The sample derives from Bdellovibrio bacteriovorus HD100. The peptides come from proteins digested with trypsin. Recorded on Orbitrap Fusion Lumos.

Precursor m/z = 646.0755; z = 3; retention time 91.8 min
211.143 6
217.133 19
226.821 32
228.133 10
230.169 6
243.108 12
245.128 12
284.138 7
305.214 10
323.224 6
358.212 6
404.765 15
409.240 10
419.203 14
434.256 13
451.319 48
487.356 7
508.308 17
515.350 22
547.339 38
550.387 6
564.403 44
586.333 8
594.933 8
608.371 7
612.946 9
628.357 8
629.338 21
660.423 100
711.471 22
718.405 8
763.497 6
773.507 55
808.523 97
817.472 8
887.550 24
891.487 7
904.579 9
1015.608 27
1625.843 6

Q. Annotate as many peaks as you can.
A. 451.319: y1 +K[TMTpro], 564.403: y2 +L, 711.471: y3 +F, 808.523: y4 +P, 404.765: y4^2, 434.256: b1 +[TMTpro]-E, 547.339: b2 +L, 660.423: b3 +L, 773.507: b4 +L, 887.550: b5 +N, 1015.608: b6 +Q, 904.579: y5-NH3, 211.143: internal IP, 217.133: internal PF-CO, 228.133: internal LN, 243.108: internal NQ, 245.128: internal PF, 358.212: internal IPF, 305.214: intact tag

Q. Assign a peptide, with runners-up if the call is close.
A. [TMTpro]-ELLLNQIPFLK[TMTpro], 0.99

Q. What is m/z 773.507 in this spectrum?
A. At m/z 773.507 the ion is b4, which denotes the first 4 residues (ELLL), charge 1+.